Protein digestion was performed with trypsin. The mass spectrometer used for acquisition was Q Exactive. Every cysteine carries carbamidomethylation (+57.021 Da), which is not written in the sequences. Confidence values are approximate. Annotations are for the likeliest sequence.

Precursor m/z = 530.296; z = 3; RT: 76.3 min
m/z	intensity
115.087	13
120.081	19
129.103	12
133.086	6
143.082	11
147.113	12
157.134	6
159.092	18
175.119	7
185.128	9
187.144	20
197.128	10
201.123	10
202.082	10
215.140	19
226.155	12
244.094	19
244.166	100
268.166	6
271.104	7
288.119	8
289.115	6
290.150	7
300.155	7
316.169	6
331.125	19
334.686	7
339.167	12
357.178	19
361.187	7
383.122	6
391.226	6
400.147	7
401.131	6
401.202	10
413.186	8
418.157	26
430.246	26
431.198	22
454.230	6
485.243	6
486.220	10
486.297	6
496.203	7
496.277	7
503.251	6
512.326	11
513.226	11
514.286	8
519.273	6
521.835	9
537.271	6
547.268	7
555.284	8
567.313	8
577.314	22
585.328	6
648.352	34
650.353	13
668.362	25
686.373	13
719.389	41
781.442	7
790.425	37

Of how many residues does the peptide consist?
Peptide length = 15 residues.

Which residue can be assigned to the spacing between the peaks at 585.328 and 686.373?
A residue mass of 101.048, that of threonine (T), matches the observed gap of 101.045.

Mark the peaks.
147.113 -> y1 +K, 244.166 -> y2 +P, 430.246 -> y3 +W, 577.314 -> y4 +F, 648.352 -> y5 +A, 719.389 -> y6 +A, 790.425 -> y7 +A, 215.140 -> b2 +LT, 401.202 -> b4 +EG, 514.286 -> b5 +I, 585.328 -> b6 +A, 686.373 -> b7 +T, 129.103 -> y1-H2O, 226.155 -> y2-H2O, 316.169 -> y5-NH3 2+, 197.128 -> b2-H2O, 496.277 -> b5-H2O, 567.313 -> b6-H2O, 668.362 -> b7-H2O, 781.442 -> b8-H2O, 187.144 -> a2, 486.297 -> a5, 115.087 -> int(AA-CO), 143.082 -> int(AA), 157.134 -> int(IA-CO), 185.128 -> int(IA), 288.119 -> int(TEG), 290.150 -> int(AAF), 300.155 -> int(EGI), 361.187 -> int(AAAF), 120.081 -> imm(F), 159.092 -> imm(W)

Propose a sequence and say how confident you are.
{"LTEGIATLAAAFWPK": "99%"}

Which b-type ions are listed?
b2, b4, b5, b6 and b7.

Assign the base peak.
The m/z 244.166 peak is y2, meaning the last 2 residues (PK), charge 1+.